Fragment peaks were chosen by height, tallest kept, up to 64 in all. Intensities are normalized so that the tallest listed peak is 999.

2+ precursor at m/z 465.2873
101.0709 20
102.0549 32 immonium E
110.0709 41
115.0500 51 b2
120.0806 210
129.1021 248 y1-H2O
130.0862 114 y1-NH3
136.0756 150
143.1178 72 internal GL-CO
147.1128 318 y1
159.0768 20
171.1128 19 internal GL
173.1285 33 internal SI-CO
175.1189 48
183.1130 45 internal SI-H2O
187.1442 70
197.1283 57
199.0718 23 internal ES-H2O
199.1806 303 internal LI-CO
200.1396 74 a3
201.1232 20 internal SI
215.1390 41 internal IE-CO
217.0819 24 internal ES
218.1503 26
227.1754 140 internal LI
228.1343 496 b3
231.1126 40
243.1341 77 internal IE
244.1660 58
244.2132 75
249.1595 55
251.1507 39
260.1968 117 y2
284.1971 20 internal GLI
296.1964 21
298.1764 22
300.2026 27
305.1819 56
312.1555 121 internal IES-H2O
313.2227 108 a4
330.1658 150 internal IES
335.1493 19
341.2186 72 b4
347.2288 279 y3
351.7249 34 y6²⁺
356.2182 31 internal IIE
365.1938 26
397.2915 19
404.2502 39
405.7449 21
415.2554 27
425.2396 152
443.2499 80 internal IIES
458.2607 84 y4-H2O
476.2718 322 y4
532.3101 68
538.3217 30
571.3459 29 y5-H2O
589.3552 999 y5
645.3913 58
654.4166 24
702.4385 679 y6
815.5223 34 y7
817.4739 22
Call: GGLIIESIK (confidence 0.99)
Mods: none | Chemical formula: C42H76N10O13 | Monoisotopic mass: 928.5593 Da | Mass error: +0.8 ppm | Source protein: rRNA 2'-O-methyltransferase fibrillarin (EHI_118840, C4LYN2) | Protein positions: 244-252 | Taxon: Entamoeba histolytica | Precursor neutral mass: 928.560 Da | Order not shown by the fragments: none

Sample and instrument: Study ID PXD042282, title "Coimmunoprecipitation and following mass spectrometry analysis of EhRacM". In terms of species, the sample is from Entamoeba histolytica HM-1:IMSS. Sample details: strain: HM-1:IMSS; material: trophozoites; genotype: HA-EhRacM overexpression; treatment: DSP crosslinking; medium: BIS medium; extract: anti-HA co-immunoprecipitation eluate. Cleavage enzyme: trypsin. Mass spectrometer used: Orbitrap Fusion Lumos.